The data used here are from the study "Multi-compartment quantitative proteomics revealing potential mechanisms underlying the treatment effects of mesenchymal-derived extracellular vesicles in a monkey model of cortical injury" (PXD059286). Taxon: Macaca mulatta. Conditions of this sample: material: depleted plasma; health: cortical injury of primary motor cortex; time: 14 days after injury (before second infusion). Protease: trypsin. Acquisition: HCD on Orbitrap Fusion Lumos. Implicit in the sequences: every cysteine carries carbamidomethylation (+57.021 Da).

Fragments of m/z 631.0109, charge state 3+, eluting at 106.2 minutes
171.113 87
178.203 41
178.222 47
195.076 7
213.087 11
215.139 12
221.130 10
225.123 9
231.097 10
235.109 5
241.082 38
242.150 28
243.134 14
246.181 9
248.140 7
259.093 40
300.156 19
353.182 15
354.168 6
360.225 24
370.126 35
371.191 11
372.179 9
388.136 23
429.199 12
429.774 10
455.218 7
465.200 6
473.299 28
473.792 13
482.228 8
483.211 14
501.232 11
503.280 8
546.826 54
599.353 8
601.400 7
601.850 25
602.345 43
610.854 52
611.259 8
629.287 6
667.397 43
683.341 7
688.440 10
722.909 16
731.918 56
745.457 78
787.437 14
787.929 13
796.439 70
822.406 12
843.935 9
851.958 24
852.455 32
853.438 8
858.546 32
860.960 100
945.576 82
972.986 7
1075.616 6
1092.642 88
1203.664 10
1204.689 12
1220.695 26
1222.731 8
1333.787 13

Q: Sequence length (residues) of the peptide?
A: Its length is 17 residues.

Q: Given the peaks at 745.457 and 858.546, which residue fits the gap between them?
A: Observed difference: 113.089. Matching residue: leucine or isoleucine (L/I). Residue mass: 113.084.

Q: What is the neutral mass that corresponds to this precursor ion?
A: 1890.011 Da, found by subtracting 1.00728 from the m/z and multiplying the difference by 3.

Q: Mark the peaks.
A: 246.18 y2 +VK, 360.23 y3 +N, 601.40 y5 +KI, 688.44 y6 +S, 745.46 y7 +G, 858.55 y8 +L, 429.77 y8++, 945.58 y9 +S, 1092.64 y10 +F, 546.83 y10++, 1220.70 y11 +Q, 610.85 y11++, 1333.79 y12 +L, 667.40 y12++, 731.92 y13++ +E, 796.44 y14++ +E, 860.96 y15++ +E, 171.11 b2 +GL, 300.16 b3 +E, 429.20 b4 +E, 1075.62 y10-NH3, 1203.66 y11-NH3, 601.85 y11-H2O++, 602.35 y11-NH3++, 722.91 y13-H2O++, 787.44 y14-H2O++, 787.93 y14-NH3++, 851.96 y15-H2O++, 852.46 y15-NH3++, 215.14 internal LE-CO, 225.12 internal LE-H2O, 231.10 internal EE-CO, 235.11 internal FS, 241.08 internal EE-H2O, 242.15 internal LQ, 243.13 internal LE, 259.09 internal EE, 353.18 internal ELQ-H2O, 354.17 internal LEE-H2O, 370.13 internal EEE-H2O, 371.19 internal ELQ, 372.18 internal LEE, 388.14 internal EEE

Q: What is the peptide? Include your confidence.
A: GLEEELQFSLGSKINVK (confidence 99%)

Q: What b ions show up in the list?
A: b2, b3 and b4.

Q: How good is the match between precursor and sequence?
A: Calc. m/z 631.0106, error +0.5 ppm.

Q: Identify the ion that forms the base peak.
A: mz=860.960; ion=y15++; description=the last 15 residues (EEELQFSLGSKINVK), charge 2+